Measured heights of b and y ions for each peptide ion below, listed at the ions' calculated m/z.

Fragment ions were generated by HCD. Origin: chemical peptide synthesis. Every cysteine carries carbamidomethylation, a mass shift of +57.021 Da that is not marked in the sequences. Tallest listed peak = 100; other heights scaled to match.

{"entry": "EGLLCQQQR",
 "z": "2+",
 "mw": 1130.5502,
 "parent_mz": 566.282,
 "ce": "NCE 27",
 "peakList": [
  {"mz": 175.119, "i": 10, "ion": "y(1)"},
  {"mz": 187.071, "i": 16, "ion": "b(2)"},
  {"mz": 300.155, "i": 29, "ion": "b(3)"},
  {"mz": 303.178, "i": 14, "ion": "y(2)"},
  {"mz": 360.166, "i": 17, "ion": "y(5)^2"},
  {"mz": 413.239, "i": 5, "ion": "b(4)"},
  {"mz": 416.708, "i": 20, "ion": "y(6)^2"},
  {"mz": 431.236, "i": 20, "ion": "y(3)"},
  {"mz": 473.250, "i": 9, "ion": "y(7)^2"},
  {"mz": 501.761, "i": 3, "ion": "y(8)^2"},
  {"mz": 559.295, "i": 40, "ion": "y(4)"},
  {"mz": 701.329, "i": 2, "ion": "b(6)"},
  {"mz": 719.325, "i": 100, "ion": "y(5)"},
  {"mz": 829.387, "i": 2, "ion": "b(7)"},
  {"mz": 832.409, "i": 40, "ion": "y(6)"},
  {"mz": 945.493, "i": 3, "ion": "y(7)"},
  {"mz": 957.446, "i": 1, "ion": "b(8)"},
  {"mz": 1002.515, "i": 1, "ion": "y(8)"}
]}

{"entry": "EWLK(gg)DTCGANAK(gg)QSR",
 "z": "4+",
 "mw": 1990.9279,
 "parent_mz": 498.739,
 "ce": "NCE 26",
 "peakList": [
  {"mz": 175.119, "i": 13, "ion": "y(1)"},
  {"mz": 262.151, "i": 28, "ion": "y(2)"},
  {"mz": 316.129, "i": 9, "ion": "b(2)"},
  {"mz": 316.677, "i": 10, "ion": "y(4)^2"},
  {"mz": 352.196, "i": 15, "ion": "y(5)^2"},
  {"mz": 369.177, "i": 11, "ion": "y(9)^3"},
  {"mz": 390.210, "i": 63, "ion": "y(3)"},
  {"mz": 402.860, "i": 16, "ion": "y(10)^3"},
  {"mz": 409.217, "i": 23, "ion": "y(6)^2"},
  {"mz": 441.202, "i": 10, "ion": "y(11)^3"},
  {"mz": 444.217, "i": 3, "ion": "b(6)^2"},
  {"mz": 444.736, "i": 15, "ion": "y(7)^2"},
  {"mz": 473.247, "i": 76, "ion": "y(8)^2"},
  {"mz": 521.915, "i": 63, "ion": "y(12)^3"},
  {"mz": 553.262, "i": 100, "ion": "y(9)^2"},
  {"mz": 559.609, "i": 64, "ion": "y(13)^3"},
  {"mz": 603.786, "i": 28, "ion": "y(10)^2"},
  {"mz": 632.347, "i": 36, "ion": "y(4)"},
  {"mz": 661.299, "i": 39, "ion": "y(11)^2"},
  {"mz": 703.385, "i": 20, "ion": "y(5)"},
  {"mz": 817.427, "i": 22, "ion": "y(6)"},
  {"mz": 945.486, "i": 11, "ion": "y(8)"}
]}

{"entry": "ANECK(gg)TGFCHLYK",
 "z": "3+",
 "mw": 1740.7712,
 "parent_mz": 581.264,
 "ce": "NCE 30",
 "peakList": [
  {"mz": 147.113, "i": 66, "ion": "y(1)"},
  {"mz": 186.087, "i": 100, "ion": "b(2)"},
  {"mz": 310.176, "i": 84, "ion": "y(2)"},
  {"mz": 315.130, "i": 31, "ion": "b(3)"},
  {"mz": 360.679, "i": 14, "ion": "y(5)^2"},
  {"mz": 423.260, "i": 31, "ion": "y(3)"},
  {"mz": 434.213, "i": 13, "ion": "y(6)^2"},
  {"mz": 462.723, "i": 40, "ion": "y(7)^2"},
  {"mz": 475.161, "i": 6, "ion": "b(4)"},
  {"mz": 513.247, "i": 57, "ion": "y(8)^2"},
  {"mz": 560.319, "i": 37, "ion": "y(4)"},
  {"mz": 634.316, "i": 46, "ion": "y(9)^2"},
  {"mz": 660.266, "i": 7, "ion": "b(10)^2"},
  {"mz": 714.332, "i": 97, "ion": "y(10)^2"},
  {"mz": 720.350, "i": 69, "ion": "y(5)"},
  {"mz": 778.853, "i": 83, "ion": "y(11)^2"},
  {"mz": 818.346, "i": 19, "ion": "b(6)"},
  {"mz": 835.874, "i": 34, "ion": "y(12)^2"},
  {"mz": 867.418, "i": 26, "ion": "y(6)"},
  {"mz": 924.440, "i": 87, "ion": "y(7)"},
  {"mz": 1025.487, "i": 97, "ion": "y(8)"},
  {"mz": 1267.625, "i": 6, "ion": "y(9)"}
]}

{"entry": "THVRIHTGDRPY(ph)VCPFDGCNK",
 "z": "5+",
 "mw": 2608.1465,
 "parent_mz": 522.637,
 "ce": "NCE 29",
 "peakList": [
  {"mz": 147.113, "i": 4, "ion": "y(1)"},
  {"mz": 239.114, "i": 12, "ion": "b(2)"},
  {"mz": 239.608, "i": 2, "ion": "y(4)^2"},
  {"mz": 261.156, "i": 14, "ion": "y(2)"},
  {"mz": 297.121, "i": 2, "ion": "y(5)^2"},
  {"mz": 338.182, "i": 2, "ion": "b(3)"},
  {"mz": 372.717, "i": 4, "ion": "b(6)^2"},
  {"mz": 419.182, "i": 7, "ion": "y(7)^2"},
  {"mz": 421.186, "i": 5, "ion": "y(3)"},
  {"mz": 423.241, "i": 3, "ion": "b(7)^2"},
  {"mz": 478.208, "i": 46, "ion": "y(4)"},
  {"mz": 505.240, "i": 31, "ion": "b(12)^3"},
  {"mz": 509.265, "i": 2, "ion": "b(9)^2"},
  {"mz": 538.263, "i": 70, "ion": "b(13)^3"},
  {"mz": 587.315, "i": 8, "ion": "b(10)^2"},
  {"mz": 591.607, "i": 54, "ion": "b(14)^3"},
  {"mz": 593.235, "i": 100, "ion": "y(5)"},
  {"mz": 607.367, "i": 2, "ion": "b(5)"},
  {"mz": 740.303, "i": 10, "ion": "y(6)"},
  {"mz": 744.426, "i": 4, "ion": "b(6)"},
  {"mz": 757.357, "i": 13, "ion": "b(12)^2"},
  {"mz": 806.891, "i": 42, "ion": "b(13)^2"},
  {"mz": 837.356, "i": 4, "ion": "y(7)"},
  {"mz": 886.906, "i": 6, "ion": "b(14)^2"}
]}

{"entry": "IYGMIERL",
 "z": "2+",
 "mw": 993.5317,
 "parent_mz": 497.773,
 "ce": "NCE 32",
 "peakList": [
  {"mz": 132.102, "i": 2, "ion": "y(1)"},
  {"mz": 277.155, "i": 6, "ion": "b(2)"},
  {"mz": 288.203, "i": 4, "ion": "y(2)"},
  {"mz": 334.176, "i": 7, "ion": "b(3)"},
  {"mz": 417.246, "i": 6, "ion": "y(3)"},
  {"mz": 530.330, "i": 11, "ion": "y(4)"},
  {"mz": 661.370, "i": 7, "ion": "y(5)"},
  {"mz": 718.392, "i": 100, "ion": "y(6)"},
  {"mz": 881.455, "i": 43, "ion": "y(7)"}
]}

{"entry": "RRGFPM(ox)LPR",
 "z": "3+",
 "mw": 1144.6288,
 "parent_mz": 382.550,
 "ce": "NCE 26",
 "peakList": [
  {"mz": 157.108, "i": 20, "ion": "b(2)^2"},
  {"mz": 175.119, "i": 50, "ion": "y(1)"},
  {"mz": 185.619, "i": 30, "ion": "b(3)^2"},
  {"mz": 259.153, "i": 50, "ion": "b(4)^2"},
  {"mz": 272.172, "i": 80, "ion": "y(2)"},
  {"mz": 315.176, "i": 100, "ion": "y(5)^2"},
  {"mz": 381.197, "i": 30, "ion": "b(6)^2"},
  {"mz": 385.256, "i": 80, "ion": "y(3)"},
  {"mz": 437.739, "i": 60, "ion": "b(7)^2"},
  {"mz": 486.266, "i": 10, "ion": "b(8)^2"},
  {"mz": 495.271, "i": 50, "ion": "y(8)^2"},
  {"mz": 532.291, "i": 40, "ion": "y(4)"},
  {"mz": 629.344, "i": 40, "ion": "y(5)"}
]}

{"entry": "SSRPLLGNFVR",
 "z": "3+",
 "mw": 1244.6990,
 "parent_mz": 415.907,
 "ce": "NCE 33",
 "peakList": [
  {"mz": 175.071, "i": 2, "ion": "b(2)"},
  {"mz": 175.119, "i": 32, "ion": "y(1)"},
  {"mz": 271.158, "i": 3, "ion": "b(5)^2"},
  {"mz": 274.187, "i": 21, "ion": "y(2)"},
  {"mz": 327.700, "i": 2, "ion": "b(6)^2"},
  {"mz": 331.172, "i": 26, "ion": "b(3)"},
  {"mz": 356.211, "i": 1, "ion": "b(7)^2"},
  {"mz": 421.256, "i": 27, "ion": "y(3)"},
  {"mz": 428.225, "i": 6, "ion": "b(4)"},
  {"mz": 535.299, "i": 26, "ion": "y(4)"},
  {"mz": 536.301, "i": 8, "ion": "b(10)^2"},
  {"mz": 541.309, "i": 100, "ion": "b(5)"},
  {"mz": 579.841, "i": 8, "ion": "y(10)^2"},
  {"mz": 592.320, "i": 86, "ion": "y(5)"},
  {"mz": 654.393, "i": 8, "ion": "b(6)"},
  {"mz": 705.404, "i": 9, "ion": "y(6)"},
  {"mz": 711.415, "i": 12, "ion": "b(7)"},
  {"mz": 825.458, "i": 5, "ion": "b(8)"},
  {"mz": 915.541, "i": 2, "ion": "y(8)"}
]}

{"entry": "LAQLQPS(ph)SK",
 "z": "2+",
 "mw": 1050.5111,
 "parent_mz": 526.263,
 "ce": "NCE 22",
 "peakList": [
  {"mz": 147.113, "i": 3, "ion": "y(1)"},
  {"mz": 185.128, "i": 35, "ion": "b(2)"},
  {"mz": 234.145, "i": 4, "ion": "y(2)"},
  {"mz": 313.187, "i": 50, "ion": "b(3)"},
  {"mz": 401.143, "i": 3, "ion": "y(3)"},
  {"mz": 426.271, "i": 25, "ion": "b(4)"},
  {"mz": 434.202, "i": 51, "ion": "y(7)^2"},
  {"mz": 469.721, "i": 12, "ion": "y(8)^2"},
  {"mz": 498.196, "i": 100, "ion": "y(4)"},
  {"mz": 554.330, "i": 60, "ion": "b(5)"},
  {"mz": 626.255, "i": 19, "ion": "y(5)"},
  {"mz": 739.339, "i": 48, "ion": "y(6)"},
  {"mz": 867.397, "i": 17, "ion": "y(7)"},
  {"mz": 938.434, "i": 13, "ion": "y(8)"}
]}

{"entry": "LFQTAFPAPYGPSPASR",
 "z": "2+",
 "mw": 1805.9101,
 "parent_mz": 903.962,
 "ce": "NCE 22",
 "peakList": [
  {"mz": 175.119, "i": 1, "ion": "y(1)"},
  {"mz": 261.160, "i": 3, "ion": "b(2)"},
  {"mz": 262.151, "i": 1, "ion": "y(2)"},
  {"mz": 389.218, "i": 9, "ion": "b(3)"},
  {"mz": 430.241, "i": 3, "ion": "y(4)"},
  {"mz": 490.266, "i": 5, "ion": "b(4)"},
  {"mz": 517.273, "i": 1, "ion": "y(5)"},
  {"mz": 550.280, "i": 2, "ion": "y(11)^2"},
  {"mz": 561.303, "i": 24, "ion": "b(5)"},
  {"mz": 614.326, "i": 3, "ion": "y(6)"},
  {"mz": 623.814, "i": 6, "ion": "y(12)^2"},
  {"mz": 671.347, "i": 8, "ion": "y(7)"},
  {"mz": 708.372, "i": 36, "ion": "b(6)"},
  {"mz": 773.886, "i": 7, "ion": "y(15)^2"},
  {"mz": 805.424, "i": 2, "ion": "b(7)"},
  {"mz": 876.461, "i": 7, "ion": "b(8)"},
  {"mz": 931.463, "i": 21, "ion": "y(9)"},
  {"mz": 1002.500, "i": 4, "ion": "y(10)"},
  {"mz": 1099.553, "i": 100, "ion": "y(11)"},
  {"mz": 1136.578, "i": 3, "ion": "b(10)"},
  {"mz": 1246.621, "i": 33, "ion": "y(12)"},
  {"mz": 1317.659, "i": 6, "ion": "y(13)"},
  {"mz": 1418.706, "i": 5, "ion": "y(14)"}
]}

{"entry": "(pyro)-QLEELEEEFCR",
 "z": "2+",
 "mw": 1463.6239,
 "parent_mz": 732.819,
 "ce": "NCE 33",
 "peakList": [
  {"mz": 175.119, "i": 20, "ion": "y(1)"},
  {"mz": 225.123, "i": 32, "ion": "b(2)"},
  {"mz": 335.150, "i": 21, "ion": "y(2)"},
  {"mz": 354.166, "i": 62, "ion": "b(3)"},
  {"mz": 482.218, "i": 40, "ion": "y(3)"},
  {"mz": 483.209, "i": 50, "ion": "b(4)"},
  {"mz": 596.293, "i": 5, "ion": "b(5)"},
  {"mz": 611.261, "i": 45, "ion": "y(4)"},
  {"mz": 725.335, "i": 2, "ion": "b(6)"},
  {"mz": 740.303, "i": 80, "ion": "y(5)"},
  {"mz": 869.346, "i": 100, "ion": "y(6)"},
  {"mz": 982.430, "i": 57, "ion": "y(7)"},
  {"mz": 983.420, "i": 20, "ion": "b(8)"},
  {"mz": 1111.472, "i": 13, "ion": "y(8)"}
]}

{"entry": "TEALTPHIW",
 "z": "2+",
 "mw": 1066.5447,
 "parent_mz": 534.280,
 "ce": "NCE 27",
 "peakList": [
  {"mz": 205.097, "i": 36, "ion": "y(1)"},
  {"mz": 231.098, "i": 89, "ion": "b(2)"},
  {"mz": 302.135, "i": 46, "ion": "b(3)"},
  {"mz": 318.181, "i": 7, "ion": "y(2)"},
  {"mz": 375.693, "i": 2, "ion": "b(7)^2"},
  {"mz": 415.219, "i": 7, "ion": "b(4)"},
  {"mz": 432.235, "i": 2, "ion": "b(8)^2"},
  {"mz": 455.240, "i": 18, "ion": "y(3)"},
  {"mz": 516.266, "i": 7, "ion": "b(5)"},
  {"mz": 552.293, "i": 53, "ion": "y(4)"},
  {"mz": 653.341, "i": 33, "ion": "y(5)"},
  {"mz": 750.378, "i": 5, "ion": "b(7)"},
  {"mz": 766.425, "i": 34, "ion": "y(6)"},
  {"mz": 837.462, "i": 100, "ion": "y(7)"},
  {"mz": 863.462, "i": 13, "ion": "b(8)"},
  {"mz": 966.504, "i": 5, "ion": "y(8)"}
]}

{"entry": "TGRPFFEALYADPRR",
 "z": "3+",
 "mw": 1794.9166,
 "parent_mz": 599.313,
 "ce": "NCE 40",
 "peakList": [
  {"mz": 158.092, "i": 2, "ion": "b(3)^2"},
  {"mz": 159.076, "i": 2, "ion": "b(2)"},
  {"mz": 166.114, "i": 1, "ion": "y(2)^2"},
  {"mz": 175.119, "i": 29, "ion": "y(1)"},
  {"mz": 214.640, "i": 100, "ion": "y(3)^2"},
  {"mz": 315.178, "i": 9, "ion": "b(3)"},
  {"mz": 353.687, "i": 1, "ion": "b(6)^2"},
  {"mz": 389.204, "i": 2, "ion": "y(6)^2"},
  {"mz": 418.208, "i": 3, "ion": "b(7)^2"},
  {"mz": 428.273, "i": 20, "ion": "y(3)"},
  {"mz": 445.746, "i": 1, "ion": "y(7)^2"},
  {"mz": 453.727, "i": 2, "ion": "b(8)^2"},
  {"mz": 481.264, "i": 2, "ion": "y(8)^2"},
  {"mz": 559.299, "i": 4, "ion": "b(5)"},
  {"mz": 614.337, "i": 2, "ion": "y(5)"},
  {"mz": 619.320, "i": 2, "ion": "y(10)^2"},
  {"mz": 706.367, "i": 4, "ion": "b(6)"},
  {"mz": 741.380, "i": 3, "ion": "y(12)^2"},
  {"mz": 777.400, "i": 2, "ion": "y(6)"},
  {"mz": 835.410, "i": 9, "ion": "b(7)"},
  {"mz": 906.447, "i": 7, "ion": "b(8)"},
  {"mz": 1019.531, "i": 3, "ion": "b(9)"},
  {"mz": 1368.658, "i": 8, "ion": "b(12)"}
]}

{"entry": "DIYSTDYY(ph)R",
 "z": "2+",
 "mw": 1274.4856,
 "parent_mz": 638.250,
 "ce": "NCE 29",
 "peakList": [
  {"mz": 175.119, "i": 17, "ion": "y(1)"},
  {"mz": 229.118, "i": 40, "ion": "b(2)"},
  {"mz": 392.182, "i": 12, "ion": "b(3)"},
  {"mz": 418.149, "i": 6, "ion": "y(2)"},
  {"mz": 524.195, "i": 11, "ion": "y(7)^2"},
  {"mz": 581.212, "i": 30, "ion": "y(3)"},
  {"mz": 696.239, "i": 33, "ion": "y(4)"},
  {"mz": 797.287, "i": 61, "ion": "y(5)"},
  {"mz": 884.319, "i": 100, "ion": "y(6)"},
  {"mz": 1047.382, "i": 78, "ion": "y(7)"}
]}